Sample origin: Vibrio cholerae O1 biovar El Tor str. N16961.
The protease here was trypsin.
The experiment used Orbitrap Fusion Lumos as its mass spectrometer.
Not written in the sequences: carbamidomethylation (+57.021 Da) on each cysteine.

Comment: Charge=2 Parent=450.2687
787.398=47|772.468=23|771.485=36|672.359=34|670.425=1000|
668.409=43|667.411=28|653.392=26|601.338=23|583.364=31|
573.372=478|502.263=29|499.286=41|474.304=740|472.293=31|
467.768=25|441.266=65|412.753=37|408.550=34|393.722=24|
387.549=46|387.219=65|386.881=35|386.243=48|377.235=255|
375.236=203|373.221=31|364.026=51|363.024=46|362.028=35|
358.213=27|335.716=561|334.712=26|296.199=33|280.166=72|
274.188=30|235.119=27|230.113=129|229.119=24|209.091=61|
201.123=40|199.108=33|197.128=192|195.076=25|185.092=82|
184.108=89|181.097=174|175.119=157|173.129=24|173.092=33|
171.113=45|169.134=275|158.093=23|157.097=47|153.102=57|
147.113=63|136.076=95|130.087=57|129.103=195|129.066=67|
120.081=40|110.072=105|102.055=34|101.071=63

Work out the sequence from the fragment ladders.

Precursor record: m/z 450.2687 | charge 2+ | neutral mass 898.523 Da.

Start at 19.018 (water plus a proton) and follow the y series from the C-terminus:
y1 175.119: +156.101 = R
y2 274.188: +99.069 = V
y3 375.236: +101.048 = T
y4 474.304: +99.068 = V
y5 573.372: +99.068 = V
y6 670.425: +97.053 = P
From the final y ion to the full peptide (MH+): 229.11 = tentatively Q + T, order unknown

b series, read from the N-terminus, starting from a proton (1.007):
b(n) 129.066: +128.059 = tentatively Q, or A + G, order unknown
b(n) 230.113: +101.047 = T

From these steps alone: <gap 128.059>TPVVTVR.

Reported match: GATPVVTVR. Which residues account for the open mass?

128.059 Da is GA, whose residues add up to 128.059.
Peptide mass: 898.524 Da (calculated).

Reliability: confident
Assigned peaks: y1 at 175.119; y2 at 274.188; y3 at 375.236; y4 at 474.304; y5 at 573.372; y6 at 670.425; y6++ at 335.716; y7++ at 386.243; b2 at 129.066; b3 at 230.113; y1-NH3 at 158.093; y3-NH3 at 358.213; y7-H2O++ at 377.235; y8-H2O++ at 412.753; a2 at 101.071; prec-H2O++ at 441.266; PV-CO internal at 169.134; TP-CO internal at 171.113; AT internal at 173.092; VT-CO internal at 173.129; TP-H2O internal at 181.097; PV internal at 197.128; TP internal at 199.108; VT internal at 201.123; PVV internal at 296.199